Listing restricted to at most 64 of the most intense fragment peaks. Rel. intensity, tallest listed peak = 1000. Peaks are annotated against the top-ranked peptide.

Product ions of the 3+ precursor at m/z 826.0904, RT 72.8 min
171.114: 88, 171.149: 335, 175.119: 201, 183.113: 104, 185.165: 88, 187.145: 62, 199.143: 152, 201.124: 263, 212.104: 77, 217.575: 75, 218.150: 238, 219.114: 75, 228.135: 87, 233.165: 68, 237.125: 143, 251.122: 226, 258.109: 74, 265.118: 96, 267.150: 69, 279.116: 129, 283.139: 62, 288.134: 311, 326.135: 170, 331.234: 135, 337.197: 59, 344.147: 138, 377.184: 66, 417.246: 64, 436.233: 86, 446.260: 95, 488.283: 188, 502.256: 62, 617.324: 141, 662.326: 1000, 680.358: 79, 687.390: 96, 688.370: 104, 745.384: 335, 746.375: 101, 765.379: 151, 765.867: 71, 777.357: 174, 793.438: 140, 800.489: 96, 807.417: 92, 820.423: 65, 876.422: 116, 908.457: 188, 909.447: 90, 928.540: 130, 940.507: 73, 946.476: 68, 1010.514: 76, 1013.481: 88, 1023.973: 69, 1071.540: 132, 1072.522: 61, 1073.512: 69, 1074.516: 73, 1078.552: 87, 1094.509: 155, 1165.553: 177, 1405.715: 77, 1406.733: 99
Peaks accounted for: 218.150 y2; 331.234 y3; 800.489 y7; 928.540 y8; 807.417 y13^2; 946.476 y15^2; 1010.514 y16^2; 344.147 b3; 1023.973 b16^2; 1073.512 b17^2; 326.135 b3-H2O; 765.867 b12-H2O^2; 201.124 a2; 820.423 prec-NH3^3
Assignment: EVDLKDYEDQQK(+57.02)QLEQVIAK
Confidence in the match: 25%
Competing matches: EVDLKDYED(+57.02)QQKQLEQVIAK (5%)
Precursor neutral mass: 2475.249 Da

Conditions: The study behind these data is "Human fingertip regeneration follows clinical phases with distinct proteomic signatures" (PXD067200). The sample comes from Homo sapiens. Sample conditions: material: wound fluid; clinical group: fingertip amputation wound; treatment: silicone finger cap. Proteolysis: trypsin. Run on Q Exactive HF.